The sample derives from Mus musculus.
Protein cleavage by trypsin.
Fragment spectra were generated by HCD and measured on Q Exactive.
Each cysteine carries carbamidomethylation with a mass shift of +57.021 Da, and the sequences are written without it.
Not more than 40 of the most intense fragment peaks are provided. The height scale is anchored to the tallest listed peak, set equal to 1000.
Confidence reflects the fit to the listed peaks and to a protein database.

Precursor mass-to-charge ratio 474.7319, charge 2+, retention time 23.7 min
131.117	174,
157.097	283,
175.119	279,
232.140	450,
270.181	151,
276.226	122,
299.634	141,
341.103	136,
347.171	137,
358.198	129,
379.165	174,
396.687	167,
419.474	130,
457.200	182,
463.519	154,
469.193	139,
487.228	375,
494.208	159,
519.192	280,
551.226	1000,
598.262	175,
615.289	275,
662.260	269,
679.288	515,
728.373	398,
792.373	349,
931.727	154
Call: GVLQGM[Oxidation]N[Deamidated]GR
Certainty: very high, 99%
Not ruled out: nothing close
Modifications: oxidation on M6 and deamidation on N7
Calculated monoisotopic mass: 947.4495 Da
Precursor mass error: -0.2 ppm
Share of listed intensity explained: 70%
Cleavages seen: 7 of 8
Protein match: EMILIN-1 (Emilin1, Q99K41)
Protein positions: 199-207
Organism: Mus musculus
Measured neutral mass: 947.449 Da
Order taken from the database: G1-V2
Assigned peaks: 175.119: y1, 232.140: y2, 347.171: y3, 494.208: y4, 551.226: y5, 679.288: y6, 792.373: y7, 396.687: y7^2+, 157.097: b2, 270.181: b3, 487.228: y5-CH4SO, 615.289: y6-CH4SO, 662.260: y6-NH3, 728.373: y7-CH4SO